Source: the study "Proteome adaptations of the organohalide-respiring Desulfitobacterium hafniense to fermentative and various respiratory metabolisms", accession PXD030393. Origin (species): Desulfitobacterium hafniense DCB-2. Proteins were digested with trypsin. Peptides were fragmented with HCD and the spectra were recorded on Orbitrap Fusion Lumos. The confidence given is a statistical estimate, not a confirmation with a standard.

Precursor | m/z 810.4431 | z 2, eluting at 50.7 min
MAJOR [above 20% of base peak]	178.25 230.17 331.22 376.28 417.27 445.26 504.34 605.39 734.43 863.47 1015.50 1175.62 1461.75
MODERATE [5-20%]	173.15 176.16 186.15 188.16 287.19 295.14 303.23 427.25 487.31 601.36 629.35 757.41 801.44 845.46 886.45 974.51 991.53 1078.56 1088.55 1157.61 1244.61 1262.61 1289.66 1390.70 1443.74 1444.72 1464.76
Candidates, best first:
#1 (+229.16)-TNPSQEETQK(+229.16), probability 99%
Modified residues: a TMT 6/10/11-plex tag on the N-terminus and a TMT 6/10/11-plex tag on K10 | Share of listed intensity explained: 76% | Bonds covered: 9 of 9 | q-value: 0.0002 | Neutral mass: 1618.872 Da | Residues the ladder does not order: none
Interpreted peaks: tag ion = 230.17; y8 = 1175.62; b2 = 445.26; b1 = 331.22; y3 = 605.39; y1 = 376.28; b7 = 1015.50; y4 = 734.43; y5 = 863.47; a2 = 417.27; y2 = 504.34; a1 = 303.23; b5 = 757.41; y6 = 991.53; y7 = 1078.56; b6 = 886.45; parent-H2O++ = 801.44; b2-H2O = 427.25; a4 = 601.36; y9 = 1289.66; b9 = 1244.61; b4 = 629.35; y6-NH3 = 974.51; y8-H2O = 1157.61; y2-NH3 = 487.31; y5-H2O = 845.46